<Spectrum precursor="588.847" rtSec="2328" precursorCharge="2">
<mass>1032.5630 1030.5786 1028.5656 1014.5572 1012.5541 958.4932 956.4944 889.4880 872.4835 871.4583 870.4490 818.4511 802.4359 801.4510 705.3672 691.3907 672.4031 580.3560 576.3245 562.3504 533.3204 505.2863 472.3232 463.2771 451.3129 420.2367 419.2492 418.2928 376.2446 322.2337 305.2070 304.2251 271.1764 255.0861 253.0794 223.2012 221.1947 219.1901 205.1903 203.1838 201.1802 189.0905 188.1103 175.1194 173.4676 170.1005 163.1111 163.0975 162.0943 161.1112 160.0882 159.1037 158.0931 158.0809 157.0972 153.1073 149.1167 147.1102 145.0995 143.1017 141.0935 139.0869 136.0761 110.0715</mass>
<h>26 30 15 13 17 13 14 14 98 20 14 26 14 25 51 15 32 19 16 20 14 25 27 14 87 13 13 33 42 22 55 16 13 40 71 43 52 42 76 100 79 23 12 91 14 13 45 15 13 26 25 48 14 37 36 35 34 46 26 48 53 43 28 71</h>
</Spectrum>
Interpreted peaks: [(158.0931, "y1-NH3"), (175.1194, "y1"), (271.1764, "y2-NH3"), (376.2446, "b1"), (472.3232, "y4"), (505.2863, "b2"), (576.3245, "b3"), (672.4031, "y6"), (705.3672, "b4"), (801.4510, "y7"), (818.4511, "b5"), (889.4880, "b6")]
Interpretation: [iTRAQ8plex]-AEAELALR, probability 0.99
Matched intensity: 17%
Bond coverage: 7 of 7
Neutral mass: 1175.679 Da
Order not fixed by the main ion series: none

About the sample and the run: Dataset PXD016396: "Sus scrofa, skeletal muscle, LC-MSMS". The material is from Sus scrofa domesticus. Recorded for this sample: run type: fraction series; strain: Duroc x Landrace x Large White crossbred; material: longissimus dorsi skeletal muscle; multiplexed diets: control (1.31% lysine), lysine deficiency (0.83% lysine), lysine rescue, pooled reference; fraction: 8. Protease used: trypsin. Tandem mass spectra were obtained on Orbitrap Fusion by means of HCD fragmentation.